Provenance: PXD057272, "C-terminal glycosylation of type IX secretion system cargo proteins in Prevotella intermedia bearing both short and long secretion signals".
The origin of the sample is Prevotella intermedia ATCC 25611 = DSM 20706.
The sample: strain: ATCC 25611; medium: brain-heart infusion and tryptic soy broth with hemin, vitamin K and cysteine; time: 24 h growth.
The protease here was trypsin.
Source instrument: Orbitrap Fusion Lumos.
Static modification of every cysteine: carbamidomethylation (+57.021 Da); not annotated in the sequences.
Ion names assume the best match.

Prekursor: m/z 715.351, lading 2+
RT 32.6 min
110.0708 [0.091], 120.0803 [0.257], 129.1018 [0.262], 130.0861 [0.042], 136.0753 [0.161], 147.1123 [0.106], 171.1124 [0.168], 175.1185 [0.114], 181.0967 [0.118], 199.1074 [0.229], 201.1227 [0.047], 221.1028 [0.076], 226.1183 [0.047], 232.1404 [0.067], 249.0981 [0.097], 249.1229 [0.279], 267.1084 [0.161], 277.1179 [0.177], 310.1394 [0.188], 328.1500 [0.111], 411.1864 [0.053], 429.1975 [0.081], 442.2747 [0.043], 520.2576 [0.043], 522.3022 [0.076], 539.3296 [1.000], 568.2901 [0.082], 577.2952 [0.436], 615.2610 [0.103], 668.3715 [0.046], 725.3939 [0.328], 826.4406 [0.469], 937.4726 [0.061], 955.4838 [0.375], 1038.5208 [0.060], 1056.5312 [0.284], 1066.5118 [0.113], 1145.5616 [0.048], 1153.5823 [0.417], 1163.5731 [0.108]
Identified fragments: imm. F 120.08, internal-LG 171.11, y1 175.12, internal-PT-H2O 181.10, internal-PT 199.11, y2 232.14, a2 249.12, b2 277.12, internal-EPT-H2O 310.14, internal-EPT 328.15, internal-PTET 429.20, y4 442.27, y10-NH3^2+ 520.26, y5-NH3 522.30, y5 539.33, y11-H2O^2+ 568.29, y11^2+ 577.30, internal-PTETGE 615.26, y6 668.37, y7 725.39, y8 826.44, y9-H2O 937.47, y9 955.48, y10-H2O 1038.52, y10 1056.53, y11 1153.58
Possible sequences:
* FEPTETGEPPLGR, confident
Calculated monoisotopic mass: 1428.6885 Da
Matched intensity: 80%
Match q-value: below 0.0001